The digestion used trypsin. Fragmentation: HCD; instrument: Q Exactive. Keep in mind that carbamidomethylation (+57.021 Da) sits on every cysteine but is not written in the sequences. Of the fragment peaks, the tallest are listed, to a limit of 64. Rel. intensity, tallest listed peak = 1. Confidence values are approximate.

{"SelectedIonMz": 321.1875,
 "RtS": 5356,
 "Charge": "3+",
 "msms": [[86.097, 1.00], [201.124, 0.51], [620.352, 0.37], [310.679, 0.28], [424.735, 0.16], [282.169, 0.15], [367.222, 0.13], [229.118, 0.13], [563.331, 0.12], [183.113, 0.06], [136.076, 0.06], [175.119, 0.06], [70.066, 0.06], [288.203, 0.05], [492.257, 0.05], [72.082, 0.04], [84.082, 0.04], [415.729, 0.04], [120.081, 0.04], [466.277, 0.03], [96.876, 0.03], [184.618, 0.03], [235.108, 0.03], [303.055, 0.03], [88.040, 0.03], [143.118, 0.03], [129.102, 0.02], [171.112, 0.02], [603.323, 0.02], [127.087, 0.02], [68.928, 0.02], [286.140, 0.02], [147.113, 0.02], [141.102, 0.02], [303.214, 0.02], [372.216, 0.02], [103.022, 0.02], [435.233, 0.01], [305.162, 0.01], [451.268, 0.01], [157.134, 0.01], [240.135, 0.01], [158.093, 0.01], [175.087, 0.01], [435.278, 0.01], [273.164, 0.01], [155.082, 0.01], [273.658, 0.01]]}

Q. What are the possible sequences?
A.
- LDLGPYRK: 0.99

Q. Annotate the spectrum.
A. immonium P (70.066); immonium K-NH3 (84.082); immonium L/I (86.097); immonium D (88.040); GP-CO internal (127.087); y1-H2O (129.102); immonium Y (136.076); LG-CO internal (143.118); y1 (147.113); GP internal (155.082); LG internal (171.112); a2 (201.124); b2 (229.118); y4-NH3^2 (273.658); y4^2 (282.169); DLG internal (286.140); y2 (303.214); y5^2 (310.679); y6^2 (367.222); y7-H2O^2 (415.729); y7^2 (424.735); y3 (466.277); y4 (563.331); y5-NH3 (603.323); y5 (620.352)

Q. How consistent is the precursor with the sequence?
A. With a calculated m/z of 321.1870, the error comes to +1.5 ppm.

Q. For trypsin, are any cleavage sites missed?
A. After R7; 1 in total.

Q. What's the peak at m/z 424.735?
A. At m/z 424.735 the ion is y7^2, which denotes the last 7 residues (DLGPYRK), charge 2+.

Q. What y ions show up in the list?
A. y1, y2, y3, y4, y5, y6 and y7.